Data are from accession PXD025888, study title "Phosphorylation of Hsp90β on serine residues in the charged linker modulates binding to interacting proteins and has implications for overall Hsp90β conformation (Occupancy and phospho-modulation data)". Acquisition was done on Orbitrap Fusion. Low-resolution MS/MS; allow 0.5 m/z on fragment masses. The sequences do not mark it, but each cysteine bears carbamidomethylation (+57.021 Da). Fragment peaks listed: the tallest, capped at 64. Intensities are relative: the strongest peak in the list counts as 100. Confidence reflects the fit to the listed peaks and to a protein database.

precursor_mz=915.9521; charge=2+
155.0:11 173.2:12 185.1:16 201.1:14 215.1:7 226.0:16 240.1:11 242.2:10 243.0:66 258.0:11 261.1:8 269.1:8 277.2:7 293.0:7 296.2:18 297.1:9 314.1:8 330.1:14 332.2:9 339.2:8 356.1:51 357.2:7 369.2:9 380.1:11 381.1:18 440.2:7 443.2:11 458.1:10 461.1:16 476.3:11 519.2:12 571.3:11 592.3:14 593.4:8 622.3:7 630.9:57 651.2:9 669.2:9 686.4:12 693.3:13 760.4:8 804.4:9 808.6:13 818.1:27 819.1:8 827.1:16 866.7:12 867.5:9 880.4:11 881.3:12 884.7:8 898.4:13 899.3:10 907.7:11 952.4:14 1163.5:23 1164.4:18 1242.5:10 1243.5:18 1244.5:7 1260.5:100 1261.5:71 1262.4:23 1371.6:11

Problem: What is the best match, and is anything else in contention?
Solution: ISLEQPPNGSDTPNPEK[+8.0142], high, 99%

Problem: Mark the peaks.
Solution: [(155.0, "y1"), (381.1, "y3"), (592.3, "y5"), (693.3, "y6"), (952.4, "y9"), (1163.5, "y11"), (1260.5, "y12"), (630.9, "y12++"), (201.1, "b2"), (314.1, "b3"), (443.2, "b4"), (571.3, "b5"), (296.2, "b3-H2O"), (173.2, "a2"), (1164.4, "y11 iso1"), (1261.5, "y12 iso1")]

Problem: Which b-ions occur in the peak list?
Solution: b2, b3, b4 and b5.